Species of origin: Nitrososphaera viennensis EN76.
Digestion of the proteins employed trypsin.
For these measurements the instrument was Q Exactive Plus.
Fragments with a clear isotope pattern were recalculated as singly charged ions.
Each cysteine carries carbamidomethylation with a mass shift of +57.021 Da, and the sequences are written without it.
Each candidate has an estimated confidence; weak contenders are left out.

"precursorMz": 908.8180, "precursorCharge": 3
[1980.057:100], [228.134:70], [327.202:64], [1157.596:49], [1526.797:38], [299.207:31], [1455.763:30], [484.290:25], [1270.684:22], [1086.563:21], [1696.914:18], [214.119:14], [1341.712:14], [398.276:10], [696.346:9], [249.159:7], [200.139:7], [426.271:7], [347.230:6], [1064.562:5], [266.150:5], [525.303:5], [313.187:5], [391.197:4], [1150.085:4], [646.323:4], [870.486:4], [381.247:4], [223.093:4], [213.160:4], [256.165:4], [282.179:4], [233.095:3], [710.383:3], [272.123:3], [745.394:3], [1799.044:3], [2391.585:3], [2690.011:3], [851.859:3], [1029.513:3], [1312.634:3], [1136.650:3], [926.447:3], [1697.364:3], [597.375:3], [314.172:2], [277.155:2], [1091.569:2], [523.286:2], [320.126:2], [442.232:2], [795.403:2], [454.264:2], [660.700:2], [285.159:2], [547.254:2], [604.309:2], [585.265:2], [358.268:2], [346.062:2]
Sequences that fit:
1) GGIVVDGFPSVGLANAIASECLIHSLK (99%)
Modifications: only the fixed ones; Intensity explained: 82%; Backbone bonds with an ion: 15 of 26; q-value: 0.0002; Observed mass: 2723.432 Da; Residues whose order the peaks leave open: G1-I3, D6-F8, P9-V11, G12-L13, S19-E20, C21-L22, S25-K27
Fragment assignments:
[1980.057:100] [y19], [228.134:70] [b3], [327.202:64] [b4], [1157.596:49] [y10], [1526.797:38] [y14], [299.207:31] [a4], [1455.763:30] [y13], [484.290:25] [y4], [1270.684:22] [y11], [1086.563:21] [y9], [1696.914:18] [y16], [214.119:14] [?], [1341.712:14] [y12], [398.276:10] [a5], [696.346:9] [?], [249.159:7] [?], [200.139:7] [a3], [426.271:7] [b5], [347.230:6] [y3], [1064.562:5] [?], [266.150:5] [?], [525.303:5] [int PSVGLA], [313.187:5] [?], [391.197:4] [?], [1150.085:4] [y22^2], [646.323:4] [?], [870.486:4] [y7], [381.247:4] [?], [223.093:4] [?], [213.160:4] [int IV], [256.165:4] [int AIA], [282.179:4] [?], [233.095:3] [?], [710.383:3] [?], [272.123:3] [int VDG], [745.394:3] [b8], [1799.044:3] [?], [2391.585:3] [?], [2690.011:3] [?], [851.859:3] [?], [1029.513:3] [?], [1312.634:3] [?], [1136.650:3] [?], [926.447:3] [?], [1697.364:3] [?], [597.375:3] [y5], [314.172:2] [int VVD], [277.155:2] [?], [1091.569:2] [?], [523.286:2] [b6-H2O], [320.126:2] [int DGF], [442.232:2] [?], [795.403:2] [?], [454.264:2] [int PSVGL], [660.700:2] [?], [285.159:2] [?], [547.254:2] [?], [604.309:2] [?], [585.265:2] [?], [358.268:2] [?], [346.062:2] [?]